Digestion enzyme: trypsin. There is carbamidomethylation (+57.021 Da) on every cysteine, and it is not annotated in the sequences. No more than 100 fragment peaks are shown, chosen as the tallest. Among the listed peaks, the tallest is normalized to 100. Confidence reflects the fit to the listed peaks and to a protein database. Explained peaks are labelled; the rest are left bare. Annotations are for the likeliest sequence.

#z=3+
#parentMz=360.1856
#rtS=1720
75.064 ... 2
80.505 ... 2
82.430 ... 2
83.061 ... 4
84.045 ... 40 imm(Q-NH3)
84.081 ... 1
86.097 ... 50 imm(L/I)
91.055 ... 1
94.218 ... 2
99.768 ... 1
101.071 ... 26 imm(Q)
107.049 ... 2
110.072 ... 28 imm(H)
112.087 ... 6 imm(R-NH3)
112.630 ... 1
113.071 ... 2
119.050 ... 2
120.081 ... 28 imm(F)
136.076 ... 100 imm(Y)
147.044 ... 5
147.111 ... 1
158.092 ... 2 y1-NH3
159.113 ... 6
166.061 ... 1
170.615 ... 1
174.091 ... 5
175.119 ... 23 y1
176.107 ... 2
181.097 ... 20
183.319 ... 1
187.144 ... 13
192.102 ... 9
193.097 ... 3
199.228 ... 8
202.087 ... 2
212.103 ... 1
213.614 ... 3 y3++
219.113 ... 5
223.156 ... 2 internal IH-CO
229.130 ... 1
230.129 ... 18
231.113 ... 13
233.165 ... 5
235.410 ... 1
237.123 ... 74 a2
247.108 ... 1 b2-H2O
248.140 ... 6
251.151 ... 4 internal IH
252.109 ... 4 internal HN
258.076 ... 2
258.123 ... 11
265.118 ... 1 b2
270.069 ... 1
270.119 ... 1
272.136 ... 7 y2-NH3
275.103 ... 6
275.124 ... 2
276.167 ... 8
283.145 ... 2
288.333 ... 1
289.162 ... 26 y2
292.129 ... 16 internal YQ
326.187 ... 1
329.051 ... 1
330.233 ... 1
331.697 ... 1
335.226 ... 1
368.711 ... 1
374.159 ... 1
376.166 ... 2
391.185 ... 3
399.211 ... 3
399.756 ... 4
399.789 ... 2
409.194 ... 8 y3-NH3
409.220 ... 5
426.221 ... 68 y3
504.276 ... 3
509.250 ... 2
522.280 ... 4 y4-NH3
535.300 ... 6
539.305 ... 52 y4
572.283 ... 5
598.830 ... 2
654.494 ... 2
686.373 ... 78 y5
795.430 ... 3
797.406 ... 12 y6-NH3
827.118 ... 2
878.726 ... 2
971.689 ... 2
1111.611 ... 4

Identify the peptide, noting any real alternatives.
1. TYQFIHNR | 99%

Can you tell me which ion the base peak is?
m/z 136.076 is labelled imm(Y), which refers to the immonium ion of tyrosine.

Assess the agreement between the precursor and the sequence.
Using the theoretical m/z of 360.1858, one obtains an error of -0.6 ppm.

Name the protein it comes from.
40S ribosomal protein S7 (G4VDK2), residues 77 to 84.

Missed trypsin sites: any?
No.